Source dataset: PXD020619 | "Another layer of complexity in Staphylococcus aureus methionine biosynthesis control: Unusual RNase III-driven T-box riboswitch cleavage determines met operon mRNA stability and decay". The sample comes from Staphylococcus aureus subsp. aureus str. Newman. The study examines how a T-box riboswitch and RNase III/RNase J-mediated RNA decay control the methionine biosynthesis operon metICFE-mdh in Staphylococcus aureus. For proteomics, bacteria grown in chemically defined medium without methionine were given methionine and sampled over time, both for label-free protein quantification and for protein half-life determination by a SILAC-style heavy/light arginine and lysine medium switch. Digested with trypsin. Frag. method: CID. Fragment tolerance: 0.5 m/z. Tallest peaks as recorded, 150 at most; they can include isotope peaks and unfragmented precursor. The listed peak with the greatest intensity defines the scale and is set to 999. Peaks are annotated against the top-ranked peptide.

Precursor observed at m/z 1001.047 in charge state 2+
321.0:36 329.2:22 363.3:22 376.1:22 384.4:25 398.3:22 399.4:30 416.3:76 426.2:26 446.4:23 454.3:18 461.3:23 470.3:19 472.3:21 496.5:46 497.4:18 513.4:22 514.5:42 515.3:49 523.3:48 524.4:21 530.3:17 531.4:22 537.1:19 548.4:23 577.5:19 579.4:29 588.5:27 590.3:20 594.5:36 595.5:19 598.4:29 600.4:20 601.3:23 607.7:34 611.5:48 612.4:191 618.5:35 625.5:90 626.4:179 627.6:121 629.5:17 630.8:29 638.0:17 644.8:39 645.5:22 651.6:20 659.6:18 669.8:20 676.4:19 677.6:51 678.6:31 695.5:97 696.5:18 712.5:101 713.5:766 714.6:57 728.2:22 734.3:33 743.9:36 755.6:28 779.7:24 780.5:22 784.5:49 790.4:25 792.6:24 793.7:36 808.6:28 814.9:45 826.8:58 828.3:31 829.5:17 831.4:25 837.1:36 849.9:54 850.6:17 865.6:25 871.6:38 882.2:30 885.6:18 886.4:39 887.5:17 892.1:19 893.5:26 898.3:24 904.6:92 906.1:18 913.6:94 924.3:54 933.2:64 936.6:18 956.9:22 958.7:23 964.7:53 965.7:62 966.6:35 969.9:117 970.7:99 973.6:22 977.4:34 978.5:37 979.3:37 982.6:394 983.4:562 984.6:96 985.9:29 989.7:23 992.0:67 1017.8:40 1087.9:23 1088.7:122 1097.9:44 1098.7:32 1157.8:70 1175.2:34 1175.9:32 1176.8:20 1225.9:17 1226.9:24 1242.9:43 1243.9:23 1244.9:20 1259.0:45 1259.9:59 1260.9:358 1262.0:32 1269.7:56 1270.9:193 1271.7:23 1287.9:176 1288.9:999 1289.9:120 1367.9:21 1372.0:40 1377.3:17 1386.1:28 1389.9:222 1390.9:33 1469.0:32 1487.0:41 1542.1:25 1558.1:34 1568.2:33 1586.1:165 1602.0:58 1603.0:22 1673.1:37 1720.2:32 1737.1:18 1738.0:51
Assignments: 329.2 (y3); 398.3 (y4-H2O); 416.3 (y4); 594.5 (b5-H2O); 598.4 (y6-H2O); 612.4 (b5); 695.5 (y7-H2O or y13(2+)); 713.5 (y7); 714.6 (y7 isotope); 808.6 (y8-H2O); 904.6 (b7); 913.6 (y9); 989.7 (a8); 1017.8 (b8); 1088.7 (b9); 1157.8 (b10-H2O); 1270.9 (b11-H2O); 1288.9 (b11); 1289.9 (b11 isotope); 1367.9 (b12-H2O); 1389.9 (y13); 1390.9 (y13 isotope); 1586.1 (b14); 1673.1 (b15); 1738.0 (y16)
Candidate peptides:
1. R[Label:13C(6)15N(4)]PK[Label:13C(6)15N(2)]PDYELASIPTVSSSK[Label:13C(6)15N(2)] - firm, 99%
Modified residues: a heavy SILAC label on R1, a heavy SILAC label on K3 and a heavy SILAC label on K18
Theoretical neutral mass: 2000.0789 Da
Explained intensity: 39%
Cleavages seen: 8 of 17
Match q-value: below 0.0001
Protein's organism: Staphylococcus aureus
Order not fixed by the main ion series: R1-P2, K3-D5, Y6-E7, S10-I11, P12-V14, S16-K18